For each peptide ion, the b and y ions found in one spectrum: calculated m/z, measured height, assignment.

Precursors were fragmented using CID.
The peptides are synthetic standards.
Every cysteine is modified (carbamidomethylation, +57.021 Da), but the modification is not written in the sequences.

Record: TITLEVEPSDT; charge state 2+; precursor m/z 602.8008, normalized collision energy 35
215.139	4	b_2
235.092	2	y_2
316.187	2	b_3
322.124	1	y_3
419.177	40	y_4
429.271	7	b_4
548.220	100	y_5
558.313	31	b_5
647.288	16	y_6
657.382	79	b_6
776.331	3	y_7
786.424	41	b_7
883.477	1	b_8
889.415	3	y_8
970.509	3	b_9
990.463	5	y_9
1085.536	7	b_10
1103.547	1	y_10

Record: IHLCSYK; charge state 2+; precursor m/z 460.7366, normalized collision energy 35
147.113	1	y_1
251.150	42	b_2
262.636	1	b_4 2+
279.123	1	y_4 2+
306.152	1	b_5 2+
310.176	2	y_2
335.665	1	y_5 2+
364.234	11	b_3
387.684	1	b_6 2+
397.208	3	y_3
404.195	100	y_6 2+
524.265	2	b_4
557.239	15	y_4
611.297	2	b_5
670.323	92	y_5
774.360	5	b_6
807.382	5	y_6

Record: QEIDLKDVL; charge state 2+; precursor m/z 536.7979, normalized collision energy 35
231.170	7	y_2
258.108	16	b_2
294.192	1	y_5 2+
346.197	5	y_3
364.203	1	b_6 2+
371.193	10	b_3
408.247	22	y_7 2+
421.716	3	b_7 2+
471.251	79	b_8 2+
474.292	100	y_4
486.219	12	b_4
587.376	35	y_5
599.304	11	b_5
702.403	49	y_6
727.398	5	b_6
815.487	38	y_7
842.425	5	b_7
941.494	12	b_8
944.530	2	y_8

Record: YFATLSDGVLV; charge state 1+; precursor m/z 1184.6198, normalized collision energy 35
382.176	1	b_3
387.260	1	y_4
483.224	1	b_4
502.287	1	y_5
589.319	7	y_6
596.308	4	b_5
683.340	3	b_6
702.403	4	y_7
798.367	14	b_7
803.451	5	y_8
855.388	6	b_8
874.488	3	y_9
954.457	100	b_9
1021.556	4	y_10
1067.541	77	b_10

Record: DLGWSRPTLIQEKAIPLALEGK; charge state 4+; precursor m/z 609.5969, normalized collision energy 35
204.134	5	y_2
223.634	1	y_4 2+
229.118	65	b_2
259.153	3	y_5 2+
286.140	18	b_3
333.177	4	y_3
347.222	1	y_10 3+
358.180	10	b_6 2+
364.221	72	y_7 2+
390.236	2	y_11 3+
406.706	3	b_7 2+
420.763	3	y_8 2+
432.922	2	y_12 3+
446.261	12	y_4
456.282	4	y_9 2+
457.230	2	b_8 2+
470.617	7	y_13 3+
472.219	33	b_4
508.312	5	y_14 3+
513.772	14	b_9 2+
517.298	37	y_5
520.329	6	y_10 2+
532.623	7	b_14 3+
541.994	7	y_15 3+
559.251	11	b_5
570.314	32	b_10 2+
570.318	32	b_15 3+
574.345	27	y_16 3+
584.850	6	y_11 2+
602.668	2	b_16 3+
626.379	34	y_17 3+
630.382	14	y_6
634.343	10	b_11 2+
640.363	20	b_17 3+
648.880	19	y_12 2+
698.865	8	b_12 2+
705.422	25	y_13 2+
715.352	15	b_6
727.435	77	y_7
744.751	13	b_20 3+
761.964	14	y_14 2+
762.912	11	b_13 2+
798.431	70	b_14 2+
812.405	11	b_7
812.488	11	y_15 2+
840.519	7	y_8
854.973	100	b_15 2+
861.014	46	y_16 2+
903.499	4	b_16 2+
911.556	5	y_9
913.453	2	b_8
960.041	6	b_17 2+
982.581	2	y_18 2+
995.560	9	b_18 2+
1026.537	3	b_9
1039.651	2	y_10
1052.102	1	b_19 2+
1075.620	1	y_19 2+
1116.623	1	b_20 2+
1139.621	2	b_10
1160.673	1	y_21 2+
1168.694	1	y_11
1267.679	1	b_11
1296.752	1	y_12
1396.722	1	b_12
1595.854	1	b_14

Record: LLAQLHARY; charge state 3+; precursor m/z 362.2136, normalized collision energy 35
169.595	1	y_2 2+
182.081	1	y_1
205.113	1	y_3 2+
227.175	10	b_2
273.643	1	y_4 2+
298.213	1	b_3
330.185	1	y_5 2+
338.182	1	y_2
338.711	1	b_6 2+
394.214	1	y_6 2+
409.219	1	y_3
426.271	1	b_4
429.733	100	y_7 2+
486.275	17	y_8 2+
539.355	1	b_5
546.278	1	y_4
659.362	1	y_5
787.421	1	y_6

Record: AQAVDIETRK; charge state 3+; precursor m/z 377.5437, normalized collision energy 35
147.113	1	y_1
200.103	16	b_2
202.634	1	y_3 2+
267.156	1	y_4 2+
271.140	3	b_3
303.214	1	y_2
323.698	22	y_5 2+
370.208	1	b_4
381.211	1	y_6 2+
404.262	1	y_3
430.745	11	y_7 2+
466.264	100	y_8 2+
485.235	5	b_5
530.293	8	y_9 2+
533.304	1	y_4
598.320	1	b_6
646.388	1	y_5
727.362	1	b_7
761.415	1	y_6

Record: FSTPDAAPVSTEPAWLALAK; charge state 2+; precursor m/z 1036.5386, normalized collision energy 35
331.234	1	y_3
336.155	1	b_3
402.271	1	y_4
433.208	1	b_4
515.355	2	y_5
548.235	1	b_5
619.272	1	b_6
643.361	1	y_12 2+
690.309	5	b_7
691.888	3	y_13 2+
701.434	1	y_6
727.406	1	y_14 2+
762.925	1	y_15 2+
772.472	1	y_7
787.362	1	b_8
820.438	1	y_16 2+
869.524	54	y_8
886.430	3	b_9
919.488	11	y_18 2+
973.463	1	b_10
998.567	5	y_9
1074.510	1	b_11
1099.615	5	y_10
1186.647	13	y_11
1203.553	2	b_12
1285.715	2	y_12
1300.606	1	b_13
1371.643	1	b_14
1382.768	100	y_13
1453.805	12	y_14
1524.842	3	y_15
1557.722	1	b_15
1639.869	1	y_16
1670.806	1	b_16
1736.922	1	y_17
1741.843	1	b_17
1837.969	1	y_18
1854.927	1	b_18
1925.964	1	b_19

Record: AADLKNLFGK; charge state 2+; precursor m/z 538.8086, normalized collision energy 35
204.134	15	y_2
258.108	41	b_3
307.169	1	b_6 2+
351.203	20	y_3
353.716	4	y_6 2+
363.711	1	b_7 2+
371.193	9	b_4
410.258	56	y_7 2+
437.245	1	b_8 2+
464.287	9	y_4
467.771	100	y_8 2+
499.287	4	b_5
503.290	34	y_9 2+
578.330	49	y_5
613.330	5	b_6
706.425	58	y_6
726.414	15	b_7
819.509	36	y_7
873.483	25	b_8
930.504	10	b_9
934.536	27	y_8
1005.573	1	y_9

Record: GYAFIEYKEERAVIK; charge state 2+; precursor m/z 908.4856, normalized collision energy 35
260.197	1	y_2
292.129	9	b_3
359.265	1	y_3
430.302	3	y_4
439.198	10	b_4
486.745	1	b_8 2+
486.795	1	y_8 2+
551.266	2	b_9 2+
552.282	8	b_5
568.327	7	y_9 2+
586.404	15	y_5
615.787	1	b_10 2+
632.848	6	y_10 2+
681.324	9	b_6
689.390	11	y_11 2+
693.838	6	b_11 2+
715.446	23	y_6
729.357	7	b_12 2+
762.925	15	y_12 2+
778.891	29	b_13 2+
798.443	17	y_13 2+
835.433	41	b_14 2+
844.388	100	b_7
844.489	100	y_7
879.975	1	y_14 2+
972.483	25	b_8
972.584	25	y_8
1101.525	12	b_9
1135.647	39	y_9
1230.568	11	b_10
1264.690	34	y_10
1377.774	12	y_11
1386.669	5	b_11
1457.706	4	b_12
1524.842	3	y_12
1556.774	15	b_13
1595.879	1	y_13
1669.858	5	b_14

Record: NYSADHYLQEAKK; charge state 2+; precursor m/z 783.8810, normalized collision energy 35
275.208	5	y_2
278.114	13	b_2
344.638	1	b_6 2+
346.245	16	y_3
365.146	8	b_3
426.170	2	b_7 2+
436.183	1	b_4
440.250	3	y_7 2+
475.287	16	y_4
508.780	10	y_8 2+
546.741	3	b_9 2+
551.210	16	b_5
566.293	10	y_9 2+
601.812	21	y_10 2+
603.346	20	y_5
611.262	10	b_10 2+
645.328	100	y_11 2+
646.781	12	b_11 2+
688.269	22	b_6
710.828	10	b_12 2+
716.430	28	y_6
726.859	39	y_12 2+
851.332	25	b_7
879.493	43	y_7
964.416	33	b_8
1016.552	97	y_8
1092.474	28	b_9
1131.579	30	y_9
1202.616	29	y_10
1221.517	45	b_10
1289.648	35	y_11
1292.554	74	b_11
1420.649	24	b_12
1452.712	1	y_12

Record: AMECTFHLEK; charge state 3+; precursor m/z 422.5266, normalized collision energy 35
147.113	1	y_1
195.123	1	y_3 2+
203.085	9	b_2
263.653	1	y_4 2+
276.155	1	y_2
332.127	1	b_3
337.187	1	y_5 2+
387.711	1	y_6 2+
389.239	1	y_3
439.170	1	b_7 2+
467.726	11	y_7 2+
492.158	1	b_4
495.712	1	b_8 2+
526.298	1	y_4
532.247	100	y_8 2+
560.234	1	b_9 2+
593.206	1	b_5
597.768	10	y_9 2+
673.367	1	y_5
740.274	1	b_6
774.414	1	y_6
877.333	1	b_7
934.445	1	y_7
990.417	1	b_8
1063.488	1	y_8

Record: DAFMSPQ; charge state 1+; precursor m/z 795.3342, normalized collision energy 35
244.129	94	y_2
331.161	41	y_3
334.140	6	b_3
462.202	17	y_4
465.180	4	b_4
552.212	100	b_5
609.270	18	y_5
649.265	32	b_6
680.307	9	y_6

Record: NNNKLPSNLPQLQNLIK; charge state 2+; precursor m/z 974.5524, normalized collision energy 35
343.136	2	b_3
373.281	1	y_3
471.231	7	b_4
477.293	1	y_8 2+
487.324	2	y_4
498.267	1	b_9 2+
546.793	1	b_10 2+
584.315	25	b_5
610.823	1	b_11 2+
615.382	2	y_5
634.372	1	y_11 2+
667.365	1	b_12 2+
681.368	1	b_6
682.898	1	y_12 2+
728.466	2	y_6
731.394	1	b_13 2+
739.440	1	y_13 2+
768.400	1	b_7
788.416	1	b_14 2+
803.488	2	y_14 2+
844.958	2	b_15 2+
856.525	1	y_7
860.509	7	y_15 2+
882.443	3	b_8
901.500	4	b_16 2+
917.531	3	y_16 2+
953.578	33	y_8
995.527	7	b_9
1066.662	6	y_9
1092.580	1	b_10
1180.705	3	y_10
1220.638	2	b_11
1267.737	2	y_11
1333.722	3	b_12
1364.790	100	y_12
1461.781	2	b_13
1477.874	16	y_13
1575.824	1	b_14
1605.969	1	y_14
1688.908	1	b_15
1720.012	1	y_15
1801.992	1	b_16